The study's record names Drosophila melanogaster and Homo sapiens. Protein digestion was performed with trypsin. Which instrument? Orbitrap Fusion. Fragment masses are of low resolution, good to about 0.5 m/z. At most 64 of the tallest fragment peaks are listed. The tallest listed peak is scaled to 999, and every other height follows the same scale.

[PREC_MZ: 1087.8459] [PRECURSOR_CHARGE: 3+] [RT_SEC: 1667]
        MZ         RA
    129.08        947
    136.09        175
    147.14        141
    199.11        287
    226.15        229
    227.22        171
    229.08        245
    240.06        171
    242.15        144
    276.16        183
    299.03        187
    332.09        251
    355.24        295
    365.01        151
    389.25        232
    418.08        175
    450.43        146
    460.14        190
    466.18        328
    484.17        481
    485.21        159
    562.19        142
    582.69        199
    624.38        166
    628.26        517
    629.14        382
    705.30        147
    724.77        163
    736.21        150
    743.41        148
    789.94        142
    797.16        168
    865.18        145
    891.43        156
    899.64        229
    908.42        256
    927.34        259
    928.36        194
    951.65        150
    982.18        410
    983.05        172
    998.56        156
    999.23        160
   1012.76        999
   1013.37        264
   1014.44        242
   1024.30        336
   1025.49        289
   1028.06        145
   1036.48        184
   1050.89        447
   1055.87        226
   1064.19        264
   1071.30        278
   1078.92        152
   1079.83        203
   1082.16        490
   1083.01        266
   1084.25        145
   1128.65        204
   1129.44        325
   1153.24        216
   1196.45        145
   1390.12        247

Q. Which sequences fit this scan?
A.
  ILKEYQDDYMFSEITEEVERDPAAGGGAK (99%)

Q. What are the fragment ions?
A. 1012.76 is y27+++; 129.08 is y1-H2O; 628.26 is y8; 1082.16 is parent-H2O+++; 484.17 is b4; 982.18 is y19++; 466.18 is b4-H2O; 1129.44 is y21++; 355.24 is b3; 199.11 is a2; 908.42 is y18++; 332.09 is y4; 389.25 is y5; 460.14 is y6; 136.09 is Imm-Y; 485.21 is b4 13C; 743.41 is y9; 450.43 is y10++; 865.18 is y17++; 147.14 is y1

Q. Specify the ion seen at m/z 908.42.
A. m/z: 908.42 | Ion: y18++ | Description: the last 18 residues (SEITEEVERDPAAGGGAK), charge 2+